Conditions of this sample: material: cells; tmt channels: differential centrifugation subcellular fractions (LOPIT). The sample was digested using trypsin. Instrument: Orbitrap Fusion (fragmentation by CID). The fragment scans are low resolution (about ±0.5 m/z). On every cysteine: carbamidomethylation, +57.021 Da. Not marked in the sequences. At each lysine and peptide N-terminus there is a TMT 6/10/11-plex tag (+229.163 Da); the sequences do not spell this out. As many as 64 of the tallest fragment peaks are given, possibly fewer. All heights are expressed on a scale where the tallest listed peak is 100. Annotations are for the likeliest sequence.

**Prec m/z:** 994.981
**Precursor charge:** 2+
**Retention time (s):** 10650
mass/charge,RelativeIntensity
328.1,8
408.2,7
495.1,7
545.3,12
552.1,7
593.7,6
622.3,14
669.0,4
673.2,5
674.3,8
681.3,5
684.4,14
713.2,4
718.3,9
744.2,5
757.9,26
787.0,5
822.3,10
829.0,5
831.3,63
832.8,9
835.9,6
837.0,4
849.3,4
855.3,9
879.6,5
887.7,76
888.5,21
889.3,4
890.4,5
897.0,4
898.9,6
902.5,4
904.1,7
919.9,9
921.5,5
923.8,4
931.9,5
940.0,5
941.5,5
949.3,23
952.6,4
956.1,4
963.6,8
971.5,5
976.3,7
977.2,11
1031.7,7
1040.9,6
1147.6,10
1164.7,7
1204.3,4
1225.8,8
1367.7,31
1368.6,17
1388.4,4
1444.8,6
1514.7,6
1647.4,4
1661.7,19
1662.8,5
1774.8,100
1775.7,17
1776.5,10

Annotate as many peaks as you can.
1774.8 is b13 | 1367.7 is b10 | 949.3 is b6 | 1661.7 is b12 | 1368.6 is b10 iso1 | 1775.7 is b13 iso1 | 622.3 is y5 | 545.3 is b3 | 1147.6 is b8 | 328.1 is y3 | 674.3 is b4 | 1514.7 is b11 | 921.5 is a6 | 1662.8 is b12 iso1 | 1204.3 is b9

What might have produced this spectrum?
ESVECDPTGYFFLPV
Reliability: firm
Other possibilities: none

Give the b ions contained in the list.
b3, b4, b6, b8, b9, b10, b11, b12 and b13.

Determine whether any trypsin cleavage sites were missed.
There are none.

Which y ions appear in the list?
y3 and y5.

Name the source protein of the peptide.
Nodal modulator 3 (PAPYR_3891, A0ABQ8UQM5), residues 69 to 83.